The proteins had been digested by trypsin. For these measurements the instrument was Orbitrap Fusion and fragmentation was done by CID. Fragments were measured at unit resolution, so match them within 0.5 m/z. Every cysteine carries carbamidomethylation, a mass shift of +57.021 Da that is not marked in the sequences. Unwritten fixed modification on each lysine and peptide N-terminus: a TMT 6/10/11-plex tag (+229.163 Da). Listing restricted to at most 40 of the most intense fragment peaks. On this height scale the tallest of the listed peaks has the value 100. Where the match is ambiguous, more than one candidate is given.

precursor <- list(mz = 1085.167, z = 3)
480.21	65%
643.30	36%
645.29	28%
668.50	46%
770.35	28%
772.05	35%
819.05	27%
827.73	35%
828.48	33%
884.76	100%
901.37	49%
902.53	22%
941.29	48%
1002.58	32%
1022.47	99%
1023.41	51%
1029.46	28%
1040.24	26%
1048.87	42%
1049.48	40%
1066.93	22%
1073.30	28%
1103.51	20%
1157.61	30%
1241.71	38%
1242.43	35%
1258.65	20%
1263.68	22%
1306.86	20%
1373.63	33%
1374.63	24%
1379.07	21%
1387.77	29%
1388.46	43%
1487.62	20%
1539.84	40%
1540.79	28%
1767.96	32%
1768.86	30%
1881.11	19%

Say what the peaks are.
y4 480.21, y5 643.30, b4 645.29, b11^2 770.35, b13^2 884.76, y7 901.37, y7+i 902.53, b14^2 941.29, b7 1002.58, y8 1029.46, b16-H2O^2 1040.24, b16^2 1048.87, y18-H2O^2 1066.93, b8 1103.51, y10 1157.61, b20^2 1241.71, y11 1258.65, b9 1263.68, y12 1373.63, y12+i 1374.63, b22-H2O^2 or b22-NH3^2 1379.07, b22^2 1387.77, b11 1539.84, b11+i 1540.79, b13 1767.96, b13+i 1768.86, b14 1881.11

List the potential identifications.
QTSVDNQTCYLDILDTAGQEEYSAM(ox)R, firm